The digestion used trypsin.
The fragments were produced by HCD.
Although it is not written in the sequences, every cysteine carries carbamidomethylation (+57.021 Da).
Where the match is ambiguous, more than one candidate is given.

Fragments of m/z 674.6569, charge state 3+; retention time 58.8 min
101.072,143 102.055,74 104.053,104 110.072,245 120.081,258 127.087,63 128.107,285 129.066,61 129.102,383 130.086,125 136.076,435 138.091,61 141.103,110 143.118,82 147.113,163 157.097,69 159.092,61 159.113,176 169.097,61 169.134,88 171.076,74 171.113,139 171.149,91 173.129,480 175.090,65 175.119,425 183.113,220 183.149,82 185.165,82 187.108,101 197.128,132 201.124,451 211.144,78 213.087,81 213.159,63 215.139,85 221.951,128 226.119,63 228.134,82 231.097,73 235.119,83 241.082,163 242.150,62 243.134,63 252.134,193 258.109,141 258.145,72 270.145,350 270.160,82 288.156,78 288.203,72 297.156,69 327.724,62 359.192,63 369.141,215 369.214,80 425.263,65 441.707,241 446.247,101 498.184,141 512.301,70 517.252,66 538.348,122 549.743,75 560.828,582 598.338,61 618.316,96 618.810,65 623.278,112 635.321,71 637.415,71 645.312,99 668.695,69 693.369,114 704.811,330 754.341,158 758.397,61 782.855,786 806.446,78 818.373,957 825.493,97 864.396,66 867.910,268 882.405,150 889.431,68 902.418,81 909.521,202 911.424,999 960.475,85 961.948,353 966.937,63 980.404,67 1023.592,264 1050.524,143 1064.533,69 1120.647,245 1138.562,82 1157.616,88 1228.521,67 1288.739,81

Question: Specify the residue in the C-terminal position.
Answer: Arginine, written R.

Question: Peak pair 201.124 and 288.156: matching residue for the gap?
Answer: The step is 87.032; serine (S) has residue mass 87.032 and matches it.

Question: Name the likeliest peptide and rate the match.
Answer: VTSVAGVYFTDTYGDRDR (0.99)

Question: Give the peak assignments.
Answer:
ion	m/z
y16++	911.424
y14++	818.373
y13++	782.855
a2	173.129
b2	201.124
Imm-Y	136.076
y1	175.119
internal GV-CO	129.102
y17++	961.948
b3-H2O	270.145
y11++	704.811
y15++	867.910
Imm-F	120.081
y7++	441.707
b2-H2O	183.113
internal SV-CO	159.113
y12++	754.341
y7	882.405
internal AG-CO	101.072
internal VA	171.113
y10++	623.278
internal SV	187.108
y3	446.247
internal VAG	228.134
internal VA-CO	143.118
y16-H2O++	902.418
b4-H2O	369.214
b3	288.156
y9++	549.743
internal SVA	258.145
internal GV	157.097
y10-NH3	1228.521
y8-NH3	980.404
y7-H2O	864.396
internal TSVA	359.192
internal SV-H2O	169.097
internal AG	129.066